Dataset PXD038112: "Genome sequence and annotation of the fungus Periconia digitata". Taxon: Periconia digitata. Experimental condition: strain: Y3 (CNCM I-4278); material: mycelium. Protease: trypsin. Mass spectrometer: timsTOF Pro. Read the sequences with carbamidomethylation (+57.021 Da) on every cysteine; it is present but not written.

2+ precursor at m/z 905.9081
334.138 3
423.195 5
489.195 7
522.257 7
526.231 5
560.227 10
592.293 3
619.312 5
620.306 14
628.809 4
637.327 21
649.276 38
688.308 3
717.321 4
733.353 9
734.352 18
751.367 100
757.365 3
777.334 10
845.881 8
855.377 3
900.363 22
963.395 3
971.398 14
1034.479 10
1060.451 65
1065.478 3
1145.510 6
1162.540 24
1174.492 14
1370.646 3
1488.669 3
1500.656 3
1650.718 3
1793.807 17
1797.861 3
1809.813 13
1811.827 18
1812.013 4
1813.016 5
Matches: {"QTPNPVNPGEQPEFDAA": 0.99}
Mods: none
Chemical formula: C78H115N21O29
Calculated mass: 1809.8170 Da
Bonds covered: 6 of 16
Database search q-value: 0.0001
From protein: Mitochondrial import inner membrane translocase subunit TIM50 (PDIGIT_LOCUS7857, A0A9W4XK09)
Location: 62-78
Species: Periconia digitata
Observed mass: 1809.802 Da
Specificity: one end was not made by the enzyme
Stretches of unproven order: Q1-V6, G9-E10, P12-D15
Marked peaks:
FDA internal 334.138
b4-H2O 423.195
PEFD internal 489.195
PEFDA internal 560.227
b6-H2O 619.312
b6-NH3 620.306
b6 637.327
y6 649.276
b7-H2O 733.353
b7-NH3 734.352
b7 751.367
y7 777.334
y9 963.395
b10 1034.479
y10 1060.451
b11-NH3 1145.510
b11 1162.540
y11 1174.492
b15 1650.718